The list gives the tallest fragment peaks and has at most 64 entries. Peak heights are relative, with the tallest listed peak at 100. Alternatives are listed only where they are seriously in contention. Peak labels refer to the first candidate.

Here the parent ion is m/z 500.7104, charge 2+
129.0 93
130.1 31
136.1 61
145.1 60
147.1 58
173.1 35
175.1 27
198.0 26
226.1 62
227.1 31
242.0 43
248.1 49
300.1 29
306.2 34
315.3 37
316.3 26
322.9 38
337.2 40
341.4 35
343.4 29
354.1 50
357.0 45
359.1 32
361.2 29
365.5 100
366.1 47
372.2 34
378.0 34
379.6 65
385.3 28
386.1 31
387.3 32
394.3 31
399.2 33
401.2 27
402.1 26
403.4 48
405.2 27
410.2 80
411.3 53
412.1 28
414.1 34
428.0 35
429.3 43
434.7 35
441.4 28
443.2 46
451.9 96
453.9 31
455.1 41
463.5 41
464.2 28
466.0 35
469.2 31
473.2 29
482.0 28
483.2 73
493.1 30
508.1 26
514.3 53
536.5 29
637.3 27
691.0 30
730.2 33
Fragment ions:
147.1 → y1 +K
248.1 → y2 +T
514.3 → y4 +HE
173.1 → b2 +TA
401.2 → y7-H3PO4++
441.4 → y7-H2O++
242.0 → b3-H3PO4
145.1 → a2
451.9 → parent-H3PO4++
Matches:
1) TAS[Phospho]FHETK [very high, 98%]
Elemental formula: C40H62N11O17P
Matched intensity: 17%
Protein: Thrombospondin type-1 domain-containing protein 1 (Thsd1, Q9JM61)
Organism: Mus musculus

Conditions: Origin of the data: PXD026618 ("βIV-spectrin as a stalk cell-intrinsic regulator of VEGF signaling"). The material is from Mus musculus. Sample conditions: material: endothelial cells; extract: phosphopeptide enrichment, TiO2. Which instrument? Orbitrap Fusion Lumos. MS2 resolution: low (0.5 m/z tolerance).